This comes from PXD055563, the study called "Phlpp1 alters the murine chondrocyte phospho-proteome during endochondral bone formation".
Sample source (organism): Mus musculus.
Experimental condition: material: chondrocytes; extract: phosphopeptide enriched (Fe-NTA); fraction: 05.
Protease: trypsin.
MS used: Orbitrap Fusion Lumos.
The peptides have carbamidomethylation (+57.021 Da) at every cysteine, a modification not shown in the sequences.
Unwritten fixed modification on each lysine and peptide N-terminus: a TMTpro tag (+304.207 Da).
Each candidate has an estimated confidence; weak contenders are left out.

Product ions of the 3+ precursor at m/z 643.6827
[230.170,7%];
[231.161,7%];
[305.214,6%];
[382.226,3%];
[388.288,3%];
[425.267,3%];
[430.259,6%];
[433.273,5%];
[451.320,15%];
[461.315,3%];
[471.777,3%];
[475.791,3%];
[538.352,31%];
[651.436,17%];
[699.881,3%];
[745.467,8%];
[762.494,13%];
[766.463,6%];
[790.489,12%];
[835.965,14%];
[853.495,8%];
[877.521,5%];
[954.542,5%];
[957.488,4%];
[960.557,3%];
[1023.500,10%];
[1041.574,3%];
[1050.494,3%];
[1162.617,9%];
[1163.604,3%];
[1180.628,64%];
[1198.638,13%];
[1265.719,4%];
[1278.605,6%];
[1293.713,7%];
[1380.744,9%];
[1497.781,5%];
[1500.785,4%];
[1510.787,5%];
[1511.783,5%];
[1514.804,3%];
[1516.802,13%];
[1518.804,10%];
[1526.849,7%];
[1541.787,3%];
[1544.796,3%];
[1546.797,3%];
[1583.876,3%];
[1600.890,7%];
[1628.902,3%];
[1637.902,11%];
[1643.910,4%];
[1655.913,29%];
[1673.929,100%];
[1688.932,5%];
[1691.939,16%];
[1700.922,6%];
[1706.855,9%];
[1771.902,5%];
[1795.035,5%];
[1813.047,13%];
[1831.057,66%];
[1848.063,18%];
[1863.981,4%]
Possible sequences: {"RIS[+79.9663]FSTSDISK": 0.95}
Mods: phosphorylation on S3; Chemical formula: C69[13C]14H140N17[15N]4O28P; Theoretical neutral mass: 1928.0265 Da; Precursor mass error: -0.1 ppm; Matched intensity: 30%; Bond coverage: 8 of 10; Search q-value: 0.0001; From protein: Unconventional myosin-IXb (Myo9b, Q9QY06); Residues: 1323-1333; Organism: Mus musculus
Annotation: y1 +K (451.32), y2 +S (538.35), y3 +I (651.44), y4 +D (766.46), y5 +S (853.50), y6 +T (954.54), y7 +S (1041.57), b1 +R (461.32), b1^2 (231.16), b8 (1278.61), b4-H3PO4 (790.49), b5-H3PO4 (877.52), b5-H2O (957.49), b8-H3PO4 (1180.63), b9-H3PO4 (1293.71), b10-H3PO4 (1380.74), tag ion (305.21)